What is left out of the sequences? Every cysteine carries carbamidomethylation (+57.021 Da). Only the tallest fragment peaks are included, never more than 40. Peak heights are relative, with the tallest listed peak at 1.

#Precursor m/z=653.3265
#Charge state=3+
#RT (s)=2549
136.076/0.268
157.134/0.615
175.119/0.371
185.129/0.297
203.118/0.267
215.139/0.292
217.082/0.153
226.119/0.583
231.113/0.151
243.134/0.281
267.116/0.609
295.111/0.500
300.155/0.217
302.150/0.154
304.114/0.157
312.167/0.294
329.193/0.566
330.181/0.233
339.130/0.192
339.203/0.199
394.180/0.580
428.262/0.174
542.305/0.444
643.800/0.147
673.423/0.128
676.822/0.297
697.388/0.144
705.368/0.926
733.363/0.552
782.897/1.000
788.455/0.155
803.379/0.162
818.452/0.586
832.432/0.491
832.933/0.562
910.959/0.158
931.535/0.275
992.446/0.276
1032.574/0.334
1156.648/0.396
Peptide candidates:
#1 M[+15.9949]FVVIFGRPGCPFCVR: good
Modified residues: oxidation on M1; Theoretical neutral mass: 1956.9525 Da; Explained intensity: 40%; Bonds covered: 6 of 15; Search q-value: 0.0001; Species: Aliivibrio salmonicida; Stretches of unproven order: M1-F2, F6-R8, P9-V15
Marked peaks: 175.119 = y1, 992.446 = y8, 676.822 = y11(2+), 733.363 = y12(2+), 782.897 = y13(2+), 832.432 = y14(2+), 295.111 = b2, 394.180 = b3, 231.113 = b2-CH4SO, 330.181 = b3-CH4SO, 267.116 = a2, 832.933 = y14(2+) 13C
Probable co-eluting peptide: AISESTDVPQILYNVPGR, 3+, precursor 653.68. Ions: 185.129 = b2, 329.193 = y3, 428.262 = y4, 542.305 = y5, 705.368 = y6, 803.379 = b8, 818.452 = y7, 931.535 = y8, 1156.648 = y10

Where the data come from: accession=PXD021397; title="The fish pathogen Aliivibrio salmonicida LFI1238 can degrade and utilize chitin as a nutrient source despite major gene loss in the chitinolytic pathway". The material is from Aliivibrio salmonicida LFI1238. Enzymatic digestion was performed using trypsin. Instrument: Q Exactive (fragmentation by HCD).